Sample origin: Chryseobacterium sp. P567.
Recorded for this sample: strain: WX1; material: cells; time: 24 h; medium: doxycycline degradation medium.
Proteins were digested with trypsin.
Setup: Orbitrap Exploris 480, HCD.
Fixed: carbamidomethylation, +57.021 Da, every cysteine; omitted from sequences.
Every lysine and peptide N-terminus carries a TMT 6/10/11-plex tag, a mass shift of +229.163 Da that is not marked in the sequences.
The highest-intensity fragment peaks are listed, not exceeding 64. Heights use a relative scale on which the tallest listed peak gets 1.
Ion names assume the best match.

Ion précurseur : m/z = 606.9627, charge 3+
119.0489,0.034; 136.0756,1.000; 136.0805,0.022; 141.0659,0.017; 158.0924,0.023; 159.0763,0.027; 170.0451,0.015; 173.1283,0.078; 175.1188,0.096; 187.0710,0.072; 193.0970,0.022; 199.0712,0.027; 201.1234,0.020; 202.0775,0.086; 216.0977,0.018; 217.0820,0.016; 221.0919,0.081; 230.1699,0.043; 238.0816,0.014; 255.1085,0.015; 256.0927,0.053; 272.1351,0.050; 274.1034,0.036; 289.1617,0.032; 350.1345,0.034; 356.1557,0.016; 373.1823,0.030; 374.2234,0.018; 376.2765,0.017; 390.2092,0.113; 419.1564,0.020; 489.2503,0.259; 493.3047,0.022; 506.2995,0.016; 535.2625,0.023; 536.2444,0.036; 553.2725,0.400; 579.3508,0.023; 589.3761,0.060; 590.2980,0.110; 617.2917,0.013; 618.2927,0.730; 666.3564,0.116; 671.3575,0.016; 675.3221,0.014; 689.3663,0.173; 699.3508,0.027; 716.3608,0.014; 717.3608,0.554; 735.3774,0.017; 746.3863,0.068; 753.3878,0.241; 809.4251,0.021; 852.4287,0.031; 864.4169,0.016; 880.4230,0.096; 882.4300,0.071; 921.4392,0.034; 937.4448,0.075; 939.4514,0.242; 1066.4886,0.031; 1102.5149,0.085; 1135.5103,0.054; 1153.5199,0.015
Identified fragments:
| m/z | ion |
|---|---|
| 175.12 | y1 |
| 289.16 | y2 |
| 390.21 | y3 |
| 553.27 | y4 |
| 666.36 | y5 |
| 753.39 | y6 |
| 882.43 | y7 |
| 939.45 | y8 |
| 1102.51 | y9 |
| 374.22 | b2 |
| 489.25 | b3 |
| 618.29 | b4 |
| 717.36 | b5 |
| 880.42 | b6 |
| 937.44 | b7 |
| 1066.49 | b8 |
| 1153.52 | b9 |
| 158.09 | y1-NH3 |
| 272.14 | y2-NH3 |
| 373.18 | y3-NH3 |
| 535.26 | y4-H2O |
| 536.24 | y4-NH3 |
| 735.38 | y6-H2O |
| 864.42 | y7-H2O |
| 921.44 | y8-H2O |
| 699.35 | b5-H2O |
| 1135.51 | b9-H2O |
| 590.30 | a4 |
| 689.37 | a5 |
| 852.43 | a6 |
| 159.08 | int GE-CO |
| 173.13 | int SI-CO |
| 187.07 | int GE |
| 193.10 | int YG-CO |
| 199.07 | int ES-H2O |
| 201.12 | int SI |
| 216.10 | int TN |
| 217.08 | int ES |
| 221.09 | int YG |
| 256.09 | int GES-H2O |
| 274.10 | int GES |
| 350.13 | int YGE |
| 136.08 | immonium Y |
| 230.17 | cleaved tag |
Plausible peptides: {"GSDEVYGESIYTNR": "near certain"}
Molecular formula: C75[13C]4H120N19[15N]O29 | Precursor error: +1.5 ppm | Observed mass: 1817.866 Da